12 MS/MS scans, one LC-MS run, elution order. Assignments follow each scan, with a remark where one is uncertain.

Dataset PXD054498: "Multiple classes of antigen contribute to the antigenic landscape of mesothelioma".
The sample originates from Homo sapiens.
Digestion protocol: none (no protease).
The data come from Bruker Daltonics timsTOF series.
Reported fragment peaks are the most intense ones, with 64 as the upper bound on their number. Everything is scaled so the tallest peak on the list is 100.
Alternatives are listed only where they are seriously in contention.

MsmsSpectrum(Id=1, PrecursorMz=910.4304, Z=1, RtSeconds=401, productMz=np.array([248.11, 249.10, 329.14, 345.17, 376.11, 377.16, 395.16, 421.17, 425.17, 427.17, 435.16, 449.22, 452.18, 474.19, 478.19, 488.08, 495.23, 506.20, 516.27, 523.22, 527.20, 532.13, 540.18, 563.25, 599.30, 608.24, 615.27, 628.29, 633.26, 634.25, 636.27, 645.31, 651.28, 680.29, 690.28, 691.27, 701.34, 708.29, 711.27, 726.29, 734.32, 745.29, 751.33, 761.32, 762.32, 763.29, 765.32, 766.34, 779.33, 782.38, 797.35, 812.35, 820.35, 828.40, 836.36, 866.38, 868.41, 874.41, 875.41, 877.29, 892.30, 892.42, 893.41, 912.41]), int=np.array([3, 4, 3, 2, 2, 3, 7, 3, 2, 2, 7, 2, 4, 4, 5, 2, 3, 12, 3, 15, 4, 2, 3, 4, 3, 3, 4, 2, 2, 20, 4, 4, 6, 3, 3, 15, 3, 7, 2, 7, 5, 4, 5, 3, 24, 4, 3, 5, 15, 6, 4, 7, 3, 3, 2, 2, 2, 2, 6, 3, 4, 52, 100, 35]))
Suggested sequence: QHEGAQGAL [99%]
Chemical formula: C37H59N13O14
Calculated mass: 909.4304 Da
Order taken from the database: none
Marked peaks:
516.27 y6
645.31 y7
782.38 y8
395.16 b3
452.18 b4
523.22 b5
651.28 b6
708.29 b7
779.33 b8
628.29 y7-NH3
765.32 y8-NH3
435.16 b4-NH3
506.20 b5-NH3
633.26 b6-H2O
634.25 b6-NH3
690.28 b7-H2O
691.27 b7-NH3
761.32 b8-H2O
762.32 b8-NH3
751.33 a8
892.42 p-H2O
893.41 p-NH3

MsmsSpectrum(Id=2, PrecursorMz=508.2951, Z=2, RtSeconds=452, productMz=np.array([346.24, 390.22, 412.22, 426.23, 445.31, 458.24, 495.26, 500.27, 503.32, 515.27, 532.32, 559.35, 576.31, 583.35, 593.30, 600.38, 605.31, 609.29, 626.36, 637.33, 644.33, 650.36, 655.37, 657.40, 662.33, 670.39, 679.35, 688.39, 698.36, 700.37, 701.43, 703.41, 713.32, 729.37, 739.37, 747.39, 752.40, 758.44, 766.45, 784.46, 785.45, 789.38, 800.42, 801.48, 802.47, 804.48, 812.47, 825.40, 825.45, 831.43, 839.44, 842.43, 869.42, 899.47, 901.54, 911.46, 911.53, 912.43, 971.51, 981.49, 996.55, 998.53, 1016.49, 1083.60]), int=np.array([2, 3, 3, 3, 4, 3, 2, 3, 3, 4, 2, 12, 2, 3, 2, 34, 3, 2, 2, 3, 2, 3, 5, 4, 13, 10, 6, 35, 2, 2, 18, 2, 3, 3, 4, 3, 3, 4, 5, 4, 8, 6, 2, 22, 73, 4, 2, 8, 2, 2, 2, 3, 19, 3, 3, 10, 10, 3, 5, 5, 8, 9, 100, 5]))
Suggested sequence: NVTTPISKR [99%]
Chemical formula: C43H78N14O14
Calculated mass: 1014.5822 Da
Order taken from the database: I6-R9
Marked peaks:
503.32 y4
600.38 y5
701.43 y6
802.47 y7
901.54 y8
583.35 y5-NH3
784.46 y7-H2O
785.45 y7-NH3
495.26 b5-H2O
Another precursor seems to contribute: DTIENVKAK/2 at m/z 509.28, with y3 346.24, y4 445.31, y5 559.35, y6 688.39, b7 800.42, y7 801.48

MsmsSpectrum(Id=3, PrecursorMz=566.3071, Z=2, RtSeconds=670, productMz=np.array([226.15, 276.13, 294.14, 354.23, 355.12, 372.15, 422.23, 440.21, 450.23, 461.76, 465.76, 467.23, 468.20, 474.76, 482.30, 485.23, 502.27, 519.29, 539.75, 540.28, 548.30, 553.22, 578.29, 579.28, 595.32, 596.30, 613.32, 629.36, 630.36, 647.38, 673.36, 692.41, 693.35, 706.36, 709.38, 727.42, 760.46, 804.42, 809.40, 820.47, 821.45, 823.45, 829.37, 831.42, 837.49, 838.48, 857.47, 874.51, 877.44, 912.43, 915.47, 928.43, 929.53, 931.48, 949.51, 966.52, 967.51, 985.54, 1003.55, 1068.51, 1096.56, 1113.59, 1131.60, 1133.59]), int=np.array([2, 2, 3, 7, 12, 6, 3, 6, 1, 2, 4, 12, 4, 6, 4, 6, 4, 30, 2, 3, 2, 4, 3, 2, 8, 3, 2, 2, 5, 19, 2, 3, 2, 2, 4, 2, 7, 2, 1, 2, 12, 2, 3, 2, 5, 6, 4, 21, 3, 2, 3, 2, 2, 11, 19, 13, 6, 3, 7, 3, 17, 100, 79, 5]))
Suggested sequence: QENLKPKQF [99%]
Chemical formula: C51H82N14O15
Calculated mass: 1130.6084 Da
Order taken from the database: none
Marked peaks:
294.14 y2
422.23 y3
519.29 y4
647.38 y5
760.46 y6
874.51 y7
1003.55 y8
372.15 b3
485.23 b4
613.32 b5
838.48 b7
966.52 b8
276.13 y2-H2O
630.36 y5-NH3
857.47 y7-NH3
985.54 y8-H2O
355.12 b3-NH3
468.20 b4-NH3
595.32 b5-H2O
596.30 b5-NH3
693.35 b6-NH3
820.47 b7-H2O
821.45 b7-NH3
949.51 b8-NH3
474.76 b8-H2O++
1131.60 p
482.30 internal-KPKQ
967.51 b8 M+1

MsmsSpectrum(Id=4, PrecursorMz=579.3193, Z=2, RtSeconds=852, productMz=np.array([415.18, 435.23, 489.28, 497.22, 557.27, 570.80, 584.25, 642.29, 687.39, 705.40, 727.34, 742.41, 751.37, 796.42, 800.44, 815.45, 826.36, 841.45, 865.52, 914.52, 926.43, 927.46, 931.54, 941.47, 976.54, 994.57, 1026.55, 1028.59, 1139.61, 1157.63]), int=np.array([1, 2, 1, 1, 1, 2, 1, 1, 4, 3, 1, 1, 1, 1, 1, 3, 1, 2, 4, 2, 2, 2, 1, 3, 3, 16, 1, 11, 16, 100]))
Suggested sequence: EPVQRIPRY [99%]
Chemical formula: C52H84N16O14
Calculated mass: 1156.6353 Da
Order taken from the database: V3-I6, P7-R8
Marked peaks:
435.23 y3
931.54 y7
1028.59 y8
976.54 b8
687.39 y5-NH3
815.45 y6-NH3
914.52 y7-NH3
705.40 b6-H2O
570.80 p-NH3++
1157.63 p

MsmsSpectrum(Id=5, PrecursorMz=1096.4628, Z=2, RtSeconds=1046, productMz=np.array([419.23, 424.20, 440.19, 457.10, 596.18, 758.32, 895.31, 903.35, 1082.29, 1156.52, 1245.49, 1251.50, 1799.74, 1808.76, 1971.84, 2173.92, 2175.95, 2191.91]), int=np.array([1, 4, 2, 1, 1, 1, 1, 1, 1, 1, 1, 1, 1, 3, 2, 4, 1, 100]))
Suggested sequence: YGYGPGYDYSQGSTNYGKSQ [90%]
Chemical formula: C97H130N24O35
Calculated mass: 2190.9130 Da
Order taken from the database: Y1-G2, G4-Y7, D8-Y9, S10-Q11, G12-Y16, G17-Q20
Marked peaks:
419.23 y4
1156.52 y11
1808.76 y17
1971.84 y18
758.32 b7
1251.50 b11
2191.91 p

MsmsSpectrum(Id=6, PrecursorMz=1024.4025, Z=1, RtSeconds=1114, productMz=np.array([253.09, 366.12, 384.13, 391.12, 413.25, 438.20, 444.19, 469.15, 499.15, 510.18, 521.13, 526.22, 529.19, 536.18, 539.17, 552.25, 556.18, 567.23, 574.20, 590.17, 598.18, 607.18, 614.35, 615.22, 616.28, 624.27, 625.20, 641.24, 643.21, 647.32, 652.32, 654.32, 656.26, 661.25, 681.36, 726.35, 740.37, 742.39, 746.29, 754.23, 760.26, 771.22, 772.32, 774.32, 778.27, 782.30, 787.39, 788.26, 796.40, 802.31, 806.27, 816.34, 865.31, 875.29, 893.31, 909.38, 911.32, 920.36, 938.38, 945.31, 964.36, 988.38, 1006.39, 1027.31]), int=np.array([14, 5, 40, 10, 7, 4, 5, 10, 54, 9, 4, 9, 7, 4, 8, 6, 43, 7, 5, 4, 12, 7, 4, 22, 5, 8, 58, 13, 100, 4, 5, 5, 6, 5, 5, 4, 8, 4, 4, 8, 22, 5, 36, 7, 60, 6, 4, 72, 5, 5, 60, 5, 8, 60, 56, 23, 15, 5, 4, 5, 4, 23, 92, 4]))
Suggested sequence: DHMDGSYSL [99%]
Chemical formula: C42H61N11O17S
Calculated mass: 1023.3968 Da
Order taken from the database: none
Marked peaks:
772.32 y7
909.38 y8
253.09 b2
384.13 b3
499.15 b4
556.18 b5
643.21 b6
806.27 b7
893.31 b8
625.20 b6-H2O
788.26 b7-H2O
875.29 b8-H2O
615.22 a6
778.27 a7
865.31 a8
1006.39 p-H2O
391.12 internal-MDGS

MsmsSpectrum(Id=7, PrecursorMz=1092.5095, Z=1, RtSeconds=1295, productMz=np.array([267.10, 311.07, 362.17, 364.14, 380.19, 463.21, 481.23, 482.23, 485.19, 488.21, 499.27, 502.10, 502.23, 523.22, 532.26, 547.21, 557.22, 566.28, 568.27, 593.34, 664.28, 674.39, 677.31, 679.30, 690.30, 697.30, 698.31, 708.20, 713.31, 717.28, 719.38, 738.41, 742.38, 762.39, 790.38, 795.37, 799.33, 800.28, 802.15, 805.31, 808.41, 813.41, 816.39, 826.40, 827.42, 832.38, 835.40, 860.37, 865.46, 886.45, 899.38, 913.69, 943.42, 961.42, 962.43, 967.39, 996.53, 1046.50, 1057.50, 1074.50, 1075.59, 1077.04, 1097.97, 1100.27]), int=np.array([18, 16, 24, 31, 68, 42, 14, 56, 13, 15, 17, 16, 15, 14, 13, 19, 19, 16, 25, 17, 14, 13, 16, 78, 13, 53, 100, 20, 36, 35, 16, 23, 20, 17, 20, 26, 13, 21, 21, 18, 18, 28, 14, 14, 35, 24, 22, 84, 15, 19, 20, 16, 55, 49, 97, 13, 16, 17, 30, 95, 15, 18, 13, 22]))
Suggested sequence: EHITSEYTL [99%]
Chemical formula: C48H73N11O18
Calculated mass: 1091.5135 Da
Order taken from the database: E1-H2
Marked peaks:
713.31 y6
826.40 y7
267.10 b2
380.19 b3
481.23 b4
568.27 b5
697.30 b6
860.37 b7
961.42 b8
808.41 y7-H2O
463.21 b4-H2O
679.30 b6-H2O
943.42 b8-H2O
832.38 a7
1074.50 p-H2O

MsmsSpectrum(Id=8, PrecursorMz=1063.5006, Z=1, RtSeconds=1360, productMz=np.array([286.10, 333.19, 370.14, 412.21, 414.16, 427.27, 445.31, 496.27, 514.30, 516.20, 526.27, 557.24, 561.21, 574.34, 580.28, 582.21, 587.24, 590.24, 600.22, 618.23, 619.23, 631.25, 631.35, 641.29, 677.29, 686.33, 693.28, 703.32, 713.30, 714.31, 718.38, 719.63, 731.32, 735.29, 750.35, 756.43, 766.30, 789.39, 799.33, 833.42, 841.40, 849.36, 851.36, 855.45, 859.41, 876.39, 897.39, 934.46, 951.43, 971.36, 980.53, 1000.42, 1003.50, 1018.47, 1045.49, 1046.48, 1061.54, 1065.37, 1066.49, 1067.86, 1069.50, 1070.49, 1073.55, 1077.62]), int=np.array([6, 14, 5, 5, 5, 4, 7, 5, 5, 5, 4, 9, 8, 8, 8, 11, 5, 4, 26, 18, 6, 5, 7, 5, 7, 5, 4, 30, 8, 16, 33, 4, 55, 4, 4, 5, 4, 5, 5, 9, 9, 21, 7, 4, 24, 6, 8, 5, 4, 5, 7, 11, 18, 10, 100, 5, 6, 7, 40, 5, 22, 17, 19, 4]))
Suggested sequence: ETDSGAGLKW [99%]
Chemical formula: C46H70N12O17
Calculated mass: 1062.4982 Da
Order taken from the database: none
Marked peaks:
333.19 y2
574.34 y5
631.35 y6
718.38 y7
833.42 y8
934.46 y9
561.21 b6
618.23 b7
731.32 b8
859.41 b9
600.22 b7-H2O
713.30 b8-H2O
841.40 b9-H2O
590.24 a7
703.32 a8
1045.49 p-H2O
1046.48 p-NH3
619.23 b7 M+1

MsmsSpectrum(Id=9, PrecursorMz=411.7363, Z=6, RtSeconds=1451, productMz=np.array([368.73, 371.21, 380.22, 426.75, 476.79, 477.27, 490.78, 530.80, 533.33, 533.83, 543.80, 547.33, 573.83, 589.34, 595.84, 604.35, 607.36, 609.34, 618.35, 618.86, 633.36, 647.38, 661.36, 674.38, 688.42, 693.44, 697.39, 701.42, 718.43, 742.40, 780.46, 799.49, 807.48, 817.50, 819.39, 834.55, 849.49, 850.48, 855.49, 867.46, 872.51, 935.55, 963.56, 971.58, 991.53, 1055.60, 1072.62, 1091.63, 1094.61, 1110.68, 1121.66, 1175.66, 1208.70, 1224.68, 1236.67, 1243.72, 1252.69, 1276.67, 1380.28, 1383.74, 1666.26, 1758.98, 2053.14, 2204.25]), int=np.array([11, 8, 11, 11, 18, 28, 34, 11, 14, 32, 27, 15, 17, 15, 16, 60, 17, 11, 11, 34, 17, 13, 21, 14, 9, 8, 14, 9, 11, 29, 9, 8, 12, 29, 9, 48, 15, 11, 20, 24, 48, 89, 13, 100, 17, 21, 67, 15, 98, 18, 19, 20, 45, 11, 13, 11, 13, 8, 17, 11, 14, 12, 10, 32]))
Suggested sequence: LSKRNPRQINWTVLYRRKH [99%]
Chemical formula: C110H181N39O26
Calculated mass: 2464.4040 Da
Order taken from the database: L1-R7, Y15-R17, K18-H19
Marked peaks:
380.22 y5++
872.51 y6
971.58 y7
1072.62 y8
426.75 b7++
490.78 b8++
547.33 b9++
604.35 b10++
697.39 b11++
1091.63 b17++
742.40 y5-NH3
855.49 y6-NH3
1055.60 y8-NH3
963.56 b8-NH3
595.84 b10-NH3++
477.27 internal-TVLY
609.34 internal-PRQIN

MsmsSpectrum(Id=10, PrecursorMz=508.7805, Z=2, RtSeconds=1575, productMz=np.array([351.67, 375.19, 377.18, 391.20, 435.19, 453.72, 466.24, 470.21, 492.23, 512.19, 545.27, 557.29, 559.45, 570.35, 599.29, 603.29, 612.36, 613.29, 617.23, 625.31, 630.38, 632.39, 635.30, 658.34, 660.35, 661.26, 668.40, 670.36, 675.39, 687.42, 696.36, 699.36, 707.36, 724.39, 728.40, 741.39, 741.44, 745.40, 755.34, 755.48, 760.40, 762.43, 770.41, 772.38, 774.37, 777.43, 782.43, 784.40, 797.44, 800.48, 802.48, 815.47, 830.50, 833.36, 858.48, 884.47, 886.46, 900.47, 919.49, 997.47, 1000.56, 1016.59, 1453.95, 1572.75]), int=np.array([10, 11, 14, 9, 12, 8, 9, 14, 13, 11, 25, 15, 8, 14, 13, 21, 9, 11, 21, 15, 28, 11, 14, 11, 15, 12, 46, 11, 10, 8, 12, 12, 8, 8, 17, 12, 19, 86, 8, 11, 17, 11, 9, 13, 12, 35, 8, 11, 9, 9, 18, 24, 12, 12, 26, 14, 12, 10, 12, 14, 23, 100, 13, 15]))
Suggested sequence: KVMLADSPR [80%]; FAGAPITRSP [5%]
The evidence is split between these peptides.
Marked peaks for the first candidate:
545.27 y5
658.34 b6
745.40 b7
772.38 y7-NH3

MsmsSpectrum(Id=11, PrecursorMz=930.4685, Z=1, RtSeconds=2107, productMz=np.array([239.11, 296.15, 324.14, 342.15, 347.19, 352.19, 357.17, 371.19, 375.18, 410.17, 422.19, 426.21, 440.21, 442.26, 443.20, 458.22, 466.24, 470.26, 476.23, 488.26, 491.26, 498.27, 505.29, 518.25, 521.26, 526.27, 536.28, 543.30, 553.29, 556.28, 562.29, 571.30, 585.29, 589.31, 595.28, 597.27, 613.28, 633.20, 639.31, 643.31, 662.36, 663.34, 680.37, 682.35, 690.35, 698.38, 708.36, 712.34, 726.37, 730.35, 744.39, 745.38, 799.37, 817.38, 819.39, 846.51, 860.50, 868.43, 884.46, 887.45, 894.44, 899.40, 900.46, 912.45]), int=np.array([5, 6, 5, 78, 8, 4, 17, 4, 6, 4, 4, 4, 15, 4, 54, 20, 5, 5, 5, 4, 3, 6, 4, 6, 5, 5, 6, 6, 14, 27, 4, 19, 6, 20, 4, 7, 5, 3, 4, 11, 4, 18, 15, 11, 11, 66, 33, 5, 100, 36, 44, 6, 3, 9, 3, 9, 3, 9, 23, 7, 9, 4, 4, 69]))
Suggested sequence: LSSSLTHW [99%]
Chemical formula: C42H63N11O13
Calculated mass: 929.4607 Da
Order taken from the database: none
Marked peaks:
342.15 y2
443.20 y3
556.28 y4
643.31 y5
730.35 y6
817.38 y7
375.18 b4
488.26 b5
589.31 b6
726.37 b7
324.14 y2-H2O
712.34 y6-H2O
799.37 y7-H2O
357.17 b4-H2O
470.26 b5-H2O
571.30 b6-H2O
708.36 b7-H2O
347.19 a4
698.38 a7
912.45 p-H2O
239.11 internal-TH
352.19 internal-LTH

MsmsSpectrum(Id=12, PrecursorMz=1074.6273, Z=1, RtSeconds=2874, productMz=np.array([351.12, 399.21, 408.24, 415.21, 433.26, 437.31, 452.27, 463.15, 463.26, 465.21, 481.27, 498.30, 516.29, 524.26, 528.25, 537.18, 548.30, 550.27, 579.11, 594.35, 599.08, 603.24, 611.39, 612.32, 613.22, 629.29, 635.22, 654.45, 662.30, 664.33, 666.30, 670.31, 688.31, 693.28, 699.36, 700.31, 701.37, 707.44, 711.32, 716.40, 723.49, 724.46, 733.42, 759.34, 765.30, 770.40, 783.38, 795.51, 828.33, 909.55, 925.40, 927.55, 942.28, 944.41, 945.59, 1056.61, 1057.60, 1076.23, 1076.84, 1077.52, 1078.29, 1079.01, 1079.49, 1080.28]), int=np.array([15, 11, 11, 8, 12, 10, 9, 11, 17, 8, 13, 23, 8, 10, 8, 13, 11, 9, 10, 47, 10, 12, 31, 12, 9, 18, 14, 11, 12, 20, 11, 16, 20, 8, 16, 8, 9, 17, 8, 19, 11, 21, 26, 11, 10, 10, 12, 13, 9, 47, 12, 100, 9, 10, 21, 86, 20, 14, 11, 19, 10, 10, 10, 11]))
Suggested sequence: EVIRLIANF [99%]
Chemical formula: C50H83N13O13
Calculated mass: 1073.6233 Da
Order taken from the database: V2-I3
Marked peaks:
733.42 y6
945.59 y8
498.30 b4
611.39 b5
724.46 b6
795.51 b7
909.55 b8
716.40 y6-NH3
481.27 b4-NH3
594.35 b5-NH3
707.44 b6-NH3
1056.61 p-H2O
1057.60 p-NH3